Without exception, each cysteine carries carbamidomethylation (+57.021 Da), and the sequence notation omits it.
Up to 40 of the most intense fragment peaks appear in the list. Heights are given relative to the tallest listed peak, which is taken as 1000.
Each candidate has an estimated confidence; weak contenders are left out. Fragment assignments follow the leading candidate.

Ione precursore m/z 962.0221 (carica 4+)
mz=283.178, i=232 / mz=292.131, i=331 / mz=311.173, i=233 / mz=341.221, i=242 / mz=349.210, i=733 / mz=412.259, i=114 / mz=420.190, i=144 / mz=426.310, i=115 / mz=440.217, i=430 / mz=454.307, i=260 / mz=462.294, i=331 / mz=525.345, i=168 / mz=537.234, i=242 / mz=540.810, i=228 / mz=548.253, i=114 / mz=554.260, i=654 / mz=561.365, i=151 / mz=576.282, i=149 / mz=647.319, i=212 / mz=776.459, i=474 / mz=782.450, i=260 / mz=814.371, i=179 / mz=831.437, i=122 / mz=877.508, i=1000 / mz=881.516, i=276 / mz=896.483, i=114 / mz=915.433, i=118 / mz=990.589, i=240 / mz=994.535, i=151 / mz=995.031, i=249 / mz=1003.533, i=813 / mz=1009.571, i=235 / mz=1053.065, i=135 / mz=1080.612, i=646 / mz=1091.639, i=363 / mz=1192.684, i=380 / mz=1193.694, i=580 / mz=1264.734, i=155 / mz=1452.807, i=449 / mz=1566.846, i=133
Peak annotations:
m/z 349.21: y3+
m/z 462.29: y4+
m/z 561.37: y5+
m/z 776.46: y7+
m/z 877.51: y8+
m/z 990.59: y9+
m/z 1091.64: y10+
m/z 1192.68: y11+
m/z 1452.81: y13+
m/z 1566.85: y14+
m/z 1003.53: y19++
m/z 1053.07: y20++
m/z 341.22: b4+
m/z 454.31: b5+
m/z 525.35: b6+
m/z 782.45: b8+
m/z 881.52: b9+
m/z 1009.57: b10+
m/z 1080.61: b11+
m/z 1193.69: b12+
m/z 1264.73: b13+
m/z 994.54: y19-H2O++
m/z 995.03: y19-NH3++
m/z 426.31: a5+
m/z 292.13: int. QY
m/z 311.17: int. VPGG
m/z 412.26: int. VQAI
m/z 420.19: int. QYQ
m/z 440.22: int. VENP
m/z 554.26: int. PGGVEN
What it could be:
#1 AIVGLAQEVQAIAGQYQVPGGVENPYTTLTSQVITTK	firm, 99%
Mods: none
Formula: C171H278N44O56
Calculated mass: 3844.0258 Da
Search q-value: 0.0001

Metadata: The study covers Ixodes scapularis and Oryctolagus cuniculus. The study identifies proteins forming the inner core layer of Ixodes scapularis attachment cement, aiming to find targets whose disruption would prevent tick feeding. Cement was isolated by laser-capture microdissection from cryosections of rabbit skin biopsies at sites where adult female ticks had been attached for 6 h or 24 h, and proteins were identified by LC-MS/MS, with unfed tick mouthparts used for comparison. The sample: extract: urea protein extract, trypsin digest. Peptides were produced with trypsin as the protease. Instrument: Q Exactive HF.